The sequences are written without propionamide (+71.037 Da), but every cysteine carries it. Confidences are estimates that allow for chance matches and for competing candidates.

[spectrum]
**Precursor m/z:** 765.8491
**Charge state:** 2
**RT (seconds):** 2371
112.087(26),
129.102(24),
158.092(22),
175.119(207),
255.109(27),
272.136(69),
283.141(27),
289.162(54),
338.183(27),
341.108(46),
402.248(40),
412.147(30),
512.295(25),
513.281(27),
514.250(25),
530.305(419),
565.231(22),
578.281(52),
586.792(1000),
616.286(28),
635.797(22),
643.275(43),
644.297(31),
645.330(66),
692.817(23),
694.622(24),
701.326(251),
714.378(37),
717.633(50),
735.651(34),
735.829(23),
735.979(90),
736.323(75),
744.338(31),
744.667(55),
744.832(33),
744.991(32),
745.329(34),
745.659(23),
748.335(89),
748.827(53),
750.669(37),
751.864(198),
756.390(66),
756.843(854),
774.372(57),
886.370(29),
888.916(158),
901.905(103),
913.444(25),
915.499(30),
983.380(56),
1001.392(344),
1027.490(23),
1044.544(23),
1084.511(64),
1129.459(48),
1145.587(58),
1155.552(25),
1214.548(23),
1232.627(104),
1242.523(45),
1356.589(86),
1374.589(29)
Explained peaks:
* 175.119 = y1+ +R
* 289.162 = y2+ +N
* 402.248 = y3+ +I
* 530.305 = y4+ +Q
* 645.330 = y5+ +D
* 774.372 = y6+ +E
* 586.792 = y10++
* 644.297 = y11++ +D
* 701.326 = y13++ +GG
* 886.370 = b9+
* 1001.392 = b10+ +D
* 1129.459 = b11+ +Q
* 565.231 = b11++
* 1242.523 = b12+ +I
* 1356.589 = b13+ +N
* 158.092 = y1-NH3+
* 272.136 = y2-NH3+
* 512.295 = y4-H2O+
* 513.281 = y4-NH3+
* 913.444 = y7-NH3+
* 1027.490 = y8-NH3+
* 514.250 = y8-NH3++
* 1084.511 = y9-NH3+
* 1155.552 = y10-NH3+
* 578.281 = y10-NH3++
* 635.797 = y11-NH3++
* 692.817 = y13-NH3++
* 341.108 = b4-H2O+
* 412.147 = b5-H2O+
* 983.380 = b10-H2O+
* 1214.548 = a12+
* 756.843 = precursor-H2O++
* 112.087 = imm. R-NH3
Proposed sequence: EGGDAGNREDQINR
Est. probability: 0.99
Next best: none
Chemical formula: C58H95N23O26 | Precursor error: +1.2 ppm | Matched intensity: 71% | Bond coverage: 9 of 13 | Protein's organism: Homo sapiens | Neutral mass: 1529.684 Da | Termini: one end was not made by the enzyme | Residues the ladder does not order: A5-R8

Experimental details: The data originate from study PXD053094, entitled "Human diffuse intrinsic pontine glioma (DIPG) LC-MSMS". The specimen is from Homo sapiens. Recorded for this sample: material: anti-Flag immunoprecipitate from whole-cell lysate; extract: Flag affinity pull-down, SDS-PAGE gel bands. Digested with trypsin. The peptide ions were fragmented by HCD; the mass spectrometer was Q Exactive HF.